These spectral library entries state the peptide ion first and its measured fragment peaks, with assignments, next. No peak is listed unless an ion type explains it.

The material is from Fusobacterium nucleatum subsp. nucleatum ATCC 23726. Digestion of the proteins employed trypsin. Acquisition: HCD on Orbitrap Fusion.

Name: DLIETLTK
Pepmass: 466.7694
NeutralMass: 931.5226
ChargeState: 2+
m/e          Abundance    Ion
--------------------------------------
102.06       2            Imm-E
129.10       9            y1-H2O
130.09       6            y1-NH3
147.11       15           y1
187.14       4            int TL-CO
201.12       100          a2
213.09       5            int ET-H2O
215.14       11           int TL
229.12       17           b2
230.15       6            y2-H2O
231.10       4            int ET
243.13       11           int IE
248.16       24           y2
298.18       2            int TLT-H2O
316.19       3            int TLT
326.17       14           int IET-H2O
342.20       1            b3
343.23       1            y3-H2O
344.18       14           int IET
361.25       9            y3
444.28       3            y4-H2O
445.23       2            int ETLT
462.29       14           y4
573.33       8            y5-H2O
591.34       18           y5
686.41       2            y6-H2O
704.42       18           y6
$$$$
Probability: 99%

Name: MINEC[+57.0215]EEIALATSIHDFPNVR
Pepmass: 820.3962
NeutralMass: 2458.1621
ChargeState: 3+
m/e          Abundance    Ion
--------------------------------------
175.12       9            y1
185.13       7            int IA
201.12       4            int SI
216.10       10           int NE-CO
217.14       100          a2
226.08       9            int NE-H2O
228.13       6            int IN
244.09       17           int NE
245.13       18           b2
253.09       4            int HD
259.09       10           int EE
262.09       5            int EC[+57.0215]-CO
272.07       7            int EC[+57.0215]-H2O
290.08       14           int EC[+57.0215]
314.17       5            int EIA
354.17       4            int EEI-H2O
357.18       5            int INE
359.18       12           b3
372.18       4            int EEI
401.11       8            int EC[+57.0215]E-H2O
404.12       12           int NEC[+57.0215]
419.12       27           int EC[+57.0215]E
442.72       14           y7²⁺
468.26       4            y4-NH3
485.28       30           y4
488.22       4            b4
532.21       6            int C[+57.0215]EEI
533.17       5            int NEC[+57.0215]E
593.31       8            y10²⁺
628.83       10           y11²⁺
632.35       78           y5
685.37       7            y12²⁺
720.89       12           y13²⁺
747.38       29           y6
777.43       6            y14²⁺
841.95       4            y15²⁺
842.45       5            y15²⁺ 13C
884.44       47           y7
997.52       16           y8
1084.56      25           y9
1185.60      37           y10
1238.63      4            y11-H2O
1239.63      4            y11-H2O 13C
1256.64      47           y11
1369.73      23           y12
1440.76      32           y13
1553.85      9            y14
$$$$
Probability: 99%

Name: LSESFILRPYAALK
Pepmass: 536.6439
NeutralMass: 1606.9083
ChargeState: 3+
m/e          Abundance    Ion
--------------------------------------
136.08       100          Imm-Y
147.11       100          y1
173.13       28           a2
201.12       12           b2
260.20       22           y2
639.88       16           y11²⁺
662.39       12           y6
704.41       16           y12²⁺
747.92       25           y13²⁺
818.49       9            y7
931.57       22           y8
1044.66      15           y9
1191.72      10           y10
1278.76      13           y11
1320.73      19           a12
1348.73      10           b12
$$$$
Probability: 99%

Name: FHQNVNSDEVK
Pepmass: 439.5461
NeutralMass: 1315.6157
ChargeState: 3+
m/e          Abundance    Ion
--------------------------------------
120.08       34           Imm-F
129.10       100          y1-H2O
130.09       48           y1-NH3
147.11       71           y1
246.18       17           y2
285.14       56           b2
357.21       11           y3-H2O
413.19       31           b3
527.24       19           b4
577.29       14           y5
$$$$
Probability: 99%

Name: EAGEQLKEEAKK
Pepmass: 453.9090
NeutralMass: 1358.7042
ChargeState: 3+
m/e          Abundance    Ion
--------------------------------------
129.10       100          y1-H2O
130.09       35           y1-NH3
147.11       46           y1
173.09       42           a2
183.08       35           b2-H2O
240.10       8            b3-H2O
275.21       9            y2
297.12       7            int GEQ-H2O
315.13       21           int GEQ
346.25       9            y3
366.72       7            y6²⁺
458.23       7            int KEEA
475.29       9            y4
478.28       15           y8-H2O²⁺
478.78       19           y8-NH3²⁺
542.80       9            y9-H2O²⁺
571.31       7            y10-H2O²⁺
580.32       14           y10²⁺
586.32       21           y5-H2O
604.33       18           y5
732.43       18           y6
845.51       8            y7
$$$$
Probability: 99%